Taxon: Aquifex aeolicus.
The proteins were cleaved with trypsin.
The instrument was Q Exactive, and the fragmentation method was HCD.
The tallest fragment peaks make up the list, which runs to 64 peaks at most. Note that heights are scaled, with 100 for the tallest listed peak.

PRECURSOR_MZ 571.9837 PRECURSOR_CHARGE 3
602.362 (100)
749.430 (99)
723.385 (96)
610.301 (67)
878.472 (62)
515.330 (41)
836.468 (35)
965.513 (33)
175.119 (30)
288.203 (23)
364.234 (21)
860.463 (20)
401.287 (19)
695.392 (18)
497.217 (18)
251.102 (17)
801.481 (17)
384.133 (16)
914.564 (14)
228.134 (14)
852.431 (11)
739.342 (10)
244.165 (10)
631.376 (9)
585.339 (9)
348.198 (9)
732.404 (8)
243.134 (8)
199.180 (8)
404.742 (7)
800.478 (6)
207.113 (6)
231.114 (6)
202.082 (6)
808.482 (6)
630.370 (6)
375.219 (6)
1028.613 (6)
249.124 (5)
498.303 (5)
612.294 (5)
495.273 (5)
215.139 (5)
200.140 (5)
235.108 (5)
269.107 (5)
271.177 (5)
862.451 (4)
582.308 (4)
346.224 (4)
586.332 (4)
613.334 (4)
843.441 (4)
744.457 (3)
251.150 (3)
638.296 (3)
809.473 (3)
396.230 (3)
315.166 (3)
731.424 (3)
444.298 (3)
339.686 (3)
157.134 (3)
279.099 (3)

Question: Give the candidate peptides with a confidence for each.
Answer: IIHMDLLEFSNIIR (0.99)

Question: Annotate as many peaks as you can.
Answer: 175.119: y1 | 288.203: y2 | 401.287: y3 | 515.330: y4 | 602.362: y5 | 749.430: y6 | 375.219: y6^2 | 878.472: y7 | 364.234: b3 | 495.273: b4 | 610.301: b5 | 723.385: b6 | 836.468: b7 | 965.513: b8 | 271.177: y2-NH3 | 498.303: y4-NH3 | 585.339: y5-NH3 | 731.424: y6-H2O | 732.404: y6-NH3 | 860.463: y7-H2O | 346.224: b3-H2O | 199.180: a2 | 582.308: a5 | 695.392: a6 | 200.140: internal NI-CO | 202.082: internal SN | 207.113: internal FS-CO | 215.139: internal LE-CO | 228.134: internal NI | 235.108: internal FS | 243.134: internal LE | 251.150: internal IH | 269.107: internal HM | 315.166: internal SNI | 384.133: internal HMD | 497.217: internal IHMD

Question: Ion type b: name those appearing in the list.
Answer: b3, b4, b5, b6, b7 and b8.

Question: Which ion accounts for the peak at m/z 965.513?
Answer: That peak, m/z 965.513, is b8: the first 8 residues (IIHMDLLE), charge 1+.

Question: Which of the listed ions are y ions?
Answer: y1, y2, y3, y4, y5, y6 and y7.